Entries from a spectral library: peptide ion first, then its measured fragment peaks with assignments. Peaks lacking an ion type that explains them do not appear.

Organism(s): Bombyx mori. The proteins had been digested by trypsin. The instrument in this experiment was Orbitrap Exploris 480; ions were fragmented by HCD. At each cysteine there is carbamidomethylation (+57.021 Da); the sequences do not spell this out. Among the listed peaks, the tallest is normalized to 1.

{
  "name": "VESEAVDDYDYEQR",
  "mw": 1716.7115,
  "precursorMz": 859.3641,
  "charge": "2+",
  "mzs": [171.113,175.119,189.088,199.072,201.089,201.124,217.082,229.119,270.109,288.120,298.140,303.178,316.151,328.115,346.124,387.189,427.185,432.222,445.199,488.236,498.221,516.230,595.285,710.312,873.376,988.403,1086.409,1103.430,1202.500,1273.538,1402.581,1489.613],
  "intensities": [0.06,0.28,0.09,0.08,0.09,0.50,0.33,0.52,0.05,0.40,0.11,0.22,0.15,0.12,0.07,0.08,0.06,0.09,0.05,0.06,0.10,0.12,0.34,0.17,0.35,0.36,0.05,1.00,0.55,0.43,0.11,0.32],
  "ann": ["int(AV)","y1","int(ES-CO)","int(ES-H2O)","int(EA)","a2","int(ES)","b2","int(SEA-H2O)","int(SEA)","b3-H2O","y2","b3","int(ESE-H2O)","int(ESE)","int(SEAV)","b4-H2O","y3","b4","a5","b5-H2O","b5","y4","y5","y6","y7","y8-NH3","y8","y9","y10","y11","y12"]
}
How sure: secure, 99%

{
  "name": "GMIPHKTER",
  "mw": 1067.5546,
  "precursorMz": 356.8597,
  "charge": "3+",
  "mzs": [161.075,175.120,189.070,207.124,235.120,266.162,304.162,326.683,335.686,375.207,384.213,405.209,440.757,533.305,670.365,767.418],
  "intensities": [0.41,0.37,0.13,0.13,0.42,0.06,0.20,0.05,1.00,0.09,0.92,0.30,0.10,0.66,0.38,0.14],
  "ann": ["a2","y1","b2","int(PH-CO)","int(PH)","int(HK)","y2","y5-H2O++","y5++","y6-H2O++","y6++","y3","y7++","y4","y5","y6"]
}
How sure: secure, 99%

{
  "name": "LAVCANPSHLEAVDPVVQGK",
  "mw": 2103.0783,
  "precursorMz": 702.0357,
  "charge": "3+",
  "mzs": [157.134,185.129,197.129,204.135,260.106,315.167,332.194,431.262,627.384,738.400,738.898,742.410,830.938,912.509,960.494,1041.556,1154.635],
  "intensities": [0.66,1.00,0.15,0.40,0.21,0.25,0.41,0.36,0.88,0.20,0.20,0.23,0.15,0.17,0.15,0.20,0.17],
  "ann": ["a2","b2","int(PV)","y2","int(VC)","y3-NH3","y3","y4","y6","y14++","y14++ isotope","y7","y16++","y9","y18++","y10","y11"]
}
How sure: secure, 99%

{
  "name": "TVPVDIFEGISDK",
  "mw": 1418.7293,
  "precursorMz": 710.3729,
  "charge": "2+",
  "mzs": [147.113,169.134,173.129,197.129,201.124,262.141,312.156,349.173,397.247,425.243,519.281,610.317,648.323,795.391,908.474,1023.502,1122.570,1219.625],
  "intensities": [0.32,1.00,0.98,0.38,0.27,0.15,0.54,0.20,0.12,0.13,0.24,0.32,0.19,0.46,0.23,0.96,0.30,0.41],
  "ann": ["y1","int(VP-CO)","a2","int(VP)","b2","y2","int(PVD)","y3","b4","int(PVDI)","y5","y11++","y6","y7","y8","y9","y10","y11"]
}
How sure: secure, 99%